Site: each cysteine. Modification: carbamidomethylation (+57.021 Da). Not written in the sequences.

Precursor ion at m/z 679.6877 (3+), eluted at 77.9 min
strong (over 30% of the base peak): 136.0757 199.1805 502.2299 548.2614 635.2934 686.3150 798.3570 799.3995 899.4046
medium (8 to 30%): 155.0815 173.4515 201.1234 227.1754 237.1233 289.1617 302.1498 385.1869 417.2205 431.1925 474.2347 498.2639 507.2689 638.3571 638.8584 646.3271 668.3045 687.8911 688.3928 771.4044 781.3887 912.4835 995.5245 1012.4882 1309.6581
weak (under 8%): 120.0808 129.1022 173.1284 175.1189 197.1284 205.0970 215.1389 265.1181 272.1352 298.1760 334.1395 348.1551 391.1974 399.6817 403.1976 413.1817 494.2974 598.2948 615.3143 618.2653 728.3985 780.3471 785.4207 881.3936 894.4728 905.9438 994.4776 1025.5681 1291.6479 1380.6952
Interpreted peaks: 120.08 [imm. F]; 136.08 [imm. Y]; 155.08 [int PG]; 173.13 [int SI-CO]; 175.12 [y1+]; 197.13 [int LT-H2O]; 199.18 [a2+]; 201.12 [int SI]; 205.10 [int GF]; 215.14 [int LT]; 227.18 [b2+]; 237.12 [int TY-CO]; 265.12 [int TY]; 272.14 [y2-NH3+]; 289.16 [y2+]; 298.18 [int PSI]; 302.15 [int PGF]; 334.14 [int GFE]; 348.16 [int FEA]; 399.68 [y6++]; 417.22 [y3+]; 431.19 [int PGFE]; 502.23 [int PGFEA]; 548.26 [y4+]; 598.29 [y10-NH3++]; 618.27 [y5-NH3+]; 635.29 [y5+]; 646.33 [y11-H2O++]; 728.40 [b7+]; 780.35 [y6-H2O+]; 798.36 [y6+]; 881.39 [y7-H2O+]; 894.47 [b9-H2O+]; 899.40 [y7+]; 905.94 [y16++]; 912.48 [b9+]; 994.48 [y8-H2O+]; 1012.49 [y8+]; 1025.57 [b10+]; 1291.65 [y11-H2O+]; 1309.66 [y11+]; 1380.70 [y12+]
Sequence: LIPGFEAPSILTYSMQNR
Reliability: 99%
Modifications: none
Chemical formula: C92H145N23O27S
Theoretical neutral mass: 2036.0401 Da
Mass error: +0.6 ppm
Intensity explained: 74%
Residues whose order the peaks leave open: P3-E6, P8-S9

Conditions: The study's record names Sulfurospirillum multivorans and Sulfurospirillum cavolei NBRC 109482. Sample conditions: material: cells; extract: crude extract, short SDS gel cleanup. Protein cleavage by trypsin. How were the spectra acquired? On Orbitrap Fusion, using HCD.